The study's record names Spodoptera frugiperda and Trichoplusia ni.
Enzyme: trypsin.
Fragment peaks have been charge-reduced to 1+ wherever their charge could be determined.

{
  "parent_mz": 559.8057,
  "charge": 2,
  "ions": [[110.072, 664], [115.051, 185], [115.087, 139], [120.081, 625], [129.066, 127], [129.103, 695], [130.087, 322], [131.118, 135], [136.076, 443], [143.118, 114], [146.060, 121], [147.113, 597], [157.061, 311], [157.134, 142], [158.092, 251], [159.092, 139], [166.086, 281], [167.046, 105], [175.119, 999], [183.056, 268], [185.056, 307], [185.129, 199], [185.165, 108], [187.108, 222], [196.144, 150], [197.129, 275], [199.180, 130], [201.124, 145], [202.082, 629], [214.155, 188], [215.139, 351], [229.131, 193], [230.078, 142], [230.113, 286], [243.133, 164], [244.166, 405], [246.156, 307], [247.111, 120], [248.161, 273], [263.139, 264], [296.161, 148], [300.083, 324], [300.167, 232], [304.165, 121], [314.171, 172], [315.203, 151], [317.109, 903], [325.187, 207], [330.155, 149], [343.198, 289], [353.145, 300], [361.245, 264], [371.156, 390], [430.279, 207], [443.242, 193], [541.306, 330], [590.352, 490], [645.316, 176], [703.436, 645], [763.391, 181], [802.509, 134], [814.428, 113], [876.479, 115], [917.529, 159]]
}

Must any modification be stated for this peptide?
The answer is no.

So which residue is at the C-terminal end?
K = lysine.

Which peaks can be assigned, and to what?
129.103 → y1-H2O
130.087 → y1-NH3
147.113 → y1
185.056 → b2-NH3
202.082 → b2
248.161 → y2
300.083 → b3-NH3
317.109 → b3
325.187 → internal ITQ-H2O
343.198 → internal ITQ
361.245 → y3
590.352 → y5
703.436 → y6
802.509 → y7
917.529 → y8

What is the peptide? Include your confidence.
SNDVITQLTK (0.99)

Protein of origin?
Dicer-2-PA (A0A2P1DM58, Spodoptera frugiperda), residues 239 to 248 (not unique: other genes encoding it, 1).

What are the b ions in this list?
b2 and b3.

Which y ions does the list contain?
y1, y2, y3, y5, y6, y7 and y8.

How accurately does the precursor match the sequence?
Calc. m/z 559.8062, error -0.9 ppm.